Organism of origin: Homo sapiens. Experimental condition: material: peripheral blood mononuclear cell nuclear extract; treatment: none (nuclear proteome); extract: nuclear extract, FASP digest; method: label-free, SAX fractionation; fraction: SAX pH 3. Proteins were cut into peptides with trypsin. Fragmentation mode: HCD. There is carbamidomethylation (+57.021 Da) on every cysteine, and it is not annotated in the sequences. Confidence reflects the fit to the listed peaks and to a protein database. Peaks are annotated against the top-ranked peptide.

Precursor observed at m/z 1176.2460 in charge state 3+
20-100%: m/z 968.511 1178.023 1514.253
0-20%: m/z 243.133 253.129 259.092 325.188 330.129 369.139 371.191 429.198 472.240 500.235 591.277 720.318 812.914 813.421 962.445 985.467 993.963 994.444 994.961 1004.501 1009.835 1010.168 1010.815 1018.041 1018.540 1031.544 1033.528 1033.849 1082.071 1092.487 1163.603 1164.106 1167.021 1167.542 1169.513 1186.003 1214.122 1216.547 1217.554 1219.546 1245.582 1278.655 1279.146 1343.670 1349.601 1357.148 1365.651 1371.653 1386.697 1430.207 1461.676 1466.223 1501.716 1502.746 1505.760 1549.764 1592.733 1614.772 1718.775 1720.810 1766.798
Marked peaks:
| m/z | ion |
|---|---|
| 1371.653 | y12 |
| 812.914 | y14^2+ |
| 968.511 | y17^2+ |
| 1018.041 | y18^2+ |
| 1082.071 | y19^2+ |
| 1163.603 | y20^2+ |
| 1214.122 | y21^2+ |
| 1278.655 | y22^2+ |
| 1386.697 | y24^2+ |
| 1430.207 | y25^2+ |
| 1514.253 | y27^2+ |
| 1549.764 | y28^2+ |
| 429.198 | b4 |
| 500.235 | b5 |
| 962.445 | y8-NH3 |
| 472.240 | a5 |
| 325.188 | internal QVP |
| 330.129 | internal EEA |
| 813.421 | y14^2+ iso1 |
| 1018.540 | y18^2+ iso1 |
| 1164.106 | y20^2+ iso1 |
| 1279.146 | y22^2+ iso1 |
Hits:
  GLEEAPASSEETYQVPTLPRPPTPGPVYEQMR	90%
Modified residues: none
Calculated mass: 3525.7086 Da
Precursor error: +2.1 ppm
Matched intensity: 36%
Backbone bonds with an ion: 12 of 31
Protein: Cas scaffolding protein family member 4 (CASS4, Q9NQ75)
Position in protein: 86-117
Species: Homo sapiens